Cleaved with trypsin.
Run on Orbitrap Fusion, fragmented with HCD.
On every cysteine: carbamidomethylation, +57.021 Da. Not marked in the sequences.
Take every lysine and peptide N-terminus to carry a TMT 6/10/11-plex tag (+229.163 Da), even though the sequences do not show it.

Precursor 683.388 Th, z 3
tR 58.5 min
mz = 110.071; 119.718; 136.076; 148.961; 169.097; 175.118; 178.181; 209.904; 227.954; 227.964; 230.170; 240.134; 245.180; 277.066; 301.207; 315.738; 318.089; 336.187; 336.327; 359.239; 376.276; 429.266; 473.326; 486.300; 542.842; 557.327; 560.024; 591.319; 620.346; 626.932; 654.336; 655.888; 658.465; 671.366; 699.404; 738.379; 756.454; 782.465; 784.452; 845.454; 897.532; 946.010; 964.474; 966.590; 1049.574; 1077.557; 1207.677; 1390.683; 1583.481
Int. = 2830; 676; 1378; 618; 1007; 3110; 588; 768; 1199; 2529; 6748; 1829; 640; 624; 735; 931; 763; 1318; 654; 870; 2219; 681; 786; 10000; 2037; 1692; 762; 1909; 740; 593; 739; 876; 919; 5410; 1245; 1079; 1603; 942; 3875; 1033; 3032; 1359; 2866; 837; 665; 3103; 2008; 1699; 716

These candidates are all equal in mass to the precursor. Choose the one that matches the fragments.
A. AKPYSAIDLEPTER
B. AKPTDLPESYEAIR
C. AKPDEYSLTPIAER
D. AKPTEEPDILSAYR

AKPTDLPESYEAIR (B). b and y ions that find a matching peak: 4 for A, 13 for B, 5 for C and 4 for D.

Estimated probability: 99%
Interpreted peaks: Y immonium = 136.076, y1 = 175.118, intact tag = 230.170, b1 = 301.207, y3 = 359.239, b5²⁺ = 486.300, b6²⁺ = 542.842, b8²⁺ = 655.888, b2 = 658.465, b9²⁺ = 699.404, y6 = 738.379, b11²⁺ = 845.454, y8 = 964.474, y9 = 1077.557, y12 = 1390.683